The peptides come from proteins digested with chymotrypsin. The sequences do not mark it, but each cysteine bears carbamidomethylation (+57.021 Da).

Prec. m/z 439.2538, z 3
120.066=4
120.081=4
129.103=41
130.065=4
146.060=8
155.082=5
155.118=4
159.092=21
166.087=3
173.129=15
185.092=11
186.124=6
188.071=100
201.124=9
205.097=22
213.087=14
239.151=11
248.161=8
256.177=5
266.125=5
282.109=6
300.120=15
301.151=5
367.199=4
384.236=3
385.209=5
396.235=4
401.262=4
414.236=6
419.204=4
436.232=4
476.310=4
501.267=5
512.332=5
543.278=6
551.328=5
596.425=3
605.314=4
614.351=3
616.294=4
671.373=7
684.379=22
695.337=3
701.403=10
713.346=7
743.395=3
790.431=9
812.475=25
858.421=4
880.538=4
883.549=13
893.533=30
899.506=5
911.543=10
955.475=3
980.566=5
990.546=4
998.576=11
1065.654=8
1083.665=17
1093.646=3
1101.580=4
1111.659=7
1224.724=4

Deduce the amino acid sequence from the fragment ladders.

A precursor at m/z 439.2538 with charge 3+ means a neutral mass of 1314.740 Da.

Reading from the N-terminal end, the b series starts at a proton (1.007):
b2 256.177: +255.170 = a mass that would fit R + V
b3 384.236: +128.059 = Q
b4 512.332: +128.096 = K
b6 684.379: +172.047 = a mass that would fit D + G
b7 812.475: +128.096 = K
b8 911.543: +99.068 = V
b9 998.576: +87.033 = S
b10 1111.659: +113.083 = L/I
The gap from the last b ion to the whole peptide (MH+, less water) is 186.08, which corresponds to W

Result: [255.170 Da]QK[172.047 Da]KVSLW, incomplete where a mass is shown. L = Leu or Ile.

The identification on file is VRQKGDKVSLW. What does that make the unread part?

255.170: VR, 255.170 by calculation
172.047: GD, 172.048 by calculation
The whole peptide comes to 1314.741 Da, against 1314.740 measured.

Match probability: 99%
Interpreted peaks: {"b2-17^2+": 120.081, "W immonium": 159.092, "y1": 205.097, "b2-17": 239.151, "b2": 256.177, "KGD internal": 301.151, "b3": 384.236, "b4": 512.332, "b6": 684.379, "b7": 812.475, "a8": 883.549, "b8-18": 893.533, "b8": 911.543, "b9-18": 980.566, "b9": 998.576, "a10": 1083.665, "b10-18": 1093.646, "b10": 1111.659}